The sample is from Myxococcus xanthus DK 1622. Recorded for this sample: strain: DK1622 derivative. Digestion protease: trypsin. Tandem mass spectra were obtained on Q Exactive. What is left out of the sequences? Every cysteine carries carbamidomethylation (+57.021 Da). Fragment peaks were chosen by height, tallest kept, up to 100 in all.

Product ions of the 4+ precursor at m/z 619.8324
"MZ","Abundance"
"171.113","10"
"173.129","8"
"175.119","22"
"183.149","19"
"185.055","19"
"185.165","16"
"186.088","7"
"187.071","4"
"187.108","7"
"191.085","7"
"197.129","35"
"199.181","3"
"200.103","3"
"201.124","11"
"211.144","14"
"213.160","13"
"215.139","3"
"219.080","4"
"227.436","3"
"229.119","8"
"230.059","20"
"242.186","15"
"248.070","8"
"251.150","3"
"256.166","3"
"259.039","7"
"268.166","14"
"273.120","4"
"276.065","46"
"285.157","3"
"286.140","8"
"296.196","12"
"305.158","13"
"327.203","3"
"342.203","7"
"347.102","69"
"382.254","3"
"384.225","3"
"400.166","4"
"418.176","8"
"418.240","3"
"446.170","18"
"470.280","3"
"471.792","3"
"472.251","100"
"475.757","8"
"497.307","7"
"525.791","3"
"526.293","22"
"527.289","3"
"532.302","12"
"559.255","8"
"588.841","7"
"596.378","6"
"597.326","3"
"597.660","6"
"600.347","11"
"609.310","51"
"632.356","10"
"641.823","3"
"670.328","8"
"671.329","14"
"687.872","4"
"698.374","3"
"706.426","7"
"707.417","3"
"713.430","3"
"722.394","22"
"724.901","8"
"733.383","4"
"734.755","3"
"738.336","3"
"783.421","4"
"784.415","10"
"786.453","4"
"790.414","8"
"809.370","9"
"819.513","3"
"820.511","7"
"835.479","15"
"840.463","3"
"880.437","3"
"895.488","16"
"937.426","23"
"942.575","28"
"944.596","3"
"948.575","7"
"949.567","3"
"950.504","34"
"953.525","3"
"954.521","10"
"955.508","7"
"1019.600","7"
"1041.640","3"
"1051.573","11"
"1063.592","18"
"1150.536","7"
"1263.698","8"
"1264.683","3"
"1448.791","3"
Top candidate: CDAVLKPLMGQSLIDLLHPAER
ID confidence: 99%
Mods: only the fixed ones
Monoisotopic mass: 2475.2978 Da
Error: +1.1 ppm
Matched intensity: 63%
From protein: Polyketide synthase (MXAN_4292, Q1D4F6)
Location: 593-614
Species: Myxococcus xanthus
Order taken from the database: C1-D2, P7-L8, G10-Q11, A20-E21
Matched peaks:
171.113 → internal-AV
173.129 → internal-SL-CO
175.119 → y1
183.149 → internal-PL-CO
185.165 → internal-VL-CO
186.088 → internal-GQ
187.071 → internal-DA
201.124 → internal-SL
211.144 → internal-PL
213.160 → internal-VL
229.119 → internal-ID
242.186 → internal-LK
248.070 → a2
251.150 → internal-LH
273.120 → internal-GQS
276.065 → b2
286.140 → internal-DAV
305.158 → y5^2+
342.203 → internal-LID
347.102 → b3
418.176 → a4
418.240 → y7^2+
446.170 → b4
470.280 → internal-KPLM
472.251 → y4
475.757 → y8^2+
532.302 → y9^2+
559.255 → b5
588.841 → y10^2+
597.326 → y16^3+
609.310 → y5
632.356 → y11^2+
641.823 → b12-H2O^2+
670.328 → b6-NH3
687.872 → y12-NH3^2+
722.394 → y6
724.901 → y13^2+
790.414 → y14^2+
835.479 → y7
895.488 → y16^2+
950.504 → y8
1051.573 → b19^2+
1063.592 → y9
1263.698 → y11
1448.791 → y13